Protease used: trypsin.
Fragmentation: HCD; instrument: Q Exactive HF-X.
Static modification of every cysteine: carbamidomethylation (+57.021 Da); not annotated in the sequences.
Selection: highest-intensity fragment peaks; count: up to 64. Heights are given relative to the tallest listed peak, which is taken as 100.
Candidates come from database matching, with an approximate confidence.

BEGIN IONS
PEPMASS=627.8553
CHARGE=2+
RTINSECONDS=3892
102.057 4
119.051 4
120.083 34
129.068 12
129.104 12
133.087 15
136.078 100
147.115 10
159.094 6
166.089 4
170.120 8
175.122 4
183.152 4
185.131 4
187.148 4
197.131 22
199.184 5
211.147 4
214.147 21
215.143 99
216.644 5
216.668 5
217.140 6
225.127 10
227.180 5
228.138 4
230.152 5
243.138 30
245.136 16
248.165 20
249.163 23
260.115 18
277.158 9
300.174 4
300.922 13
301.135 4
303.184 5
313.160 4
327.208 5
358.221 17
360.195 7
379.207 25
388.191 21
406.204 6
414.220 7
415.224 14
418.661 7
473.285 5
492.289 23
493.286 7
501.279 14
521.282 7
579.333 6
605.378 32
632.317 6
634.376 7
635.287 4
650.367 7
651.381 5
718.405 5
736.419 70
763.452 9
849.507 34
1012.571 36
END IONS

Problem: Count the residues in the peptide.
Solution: It has 10 residues.

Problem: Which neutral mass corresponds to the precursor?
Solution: A neutral mass of 1253.696 Da follows from (m/z − 1.00728) × 2.

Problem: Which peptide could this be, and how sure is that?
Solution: {"EIYLMLLMTK": "very high"}

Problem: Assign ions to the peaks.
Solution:
136.078  imm. Y
215.143  a2
736.419  y6
1012.571  y8
849.507  y7
605.378  y5
243.138  b2
379.207  y3
492.289  y4
249.163  IY-CO internal
388.191  b3-H2O
248.165  y2
358.221  LML internal
245.136  LM internal
501.279  b4-H2O
129.104  y1-H2O
147.115  y1
225.127  b2-H2O
277.158  IY internal
217.140  LM-CO internal
406.204  b3
632.317  b5-H2O
199.184  LL-CO internal
227.180  LL internal
718.405  y6-H2O
230.152  y2-H2O
102.057  a1

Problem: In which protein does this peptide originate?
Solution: Cof-type HAD-IIB family hydrolase (BTBSAS_40132, A0A1D2KMY5, Brochothrix thermosphacta), residues 143 to 152.

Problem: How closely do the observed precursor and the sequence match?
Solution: The error is +15.7 ppm relative to the theoretical m/z of 627.8455.

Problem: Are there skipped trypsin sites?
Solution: No missed sites.

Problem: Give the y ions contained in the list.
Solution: y1, y2, y3, y4, y5, y6, y7 and y8.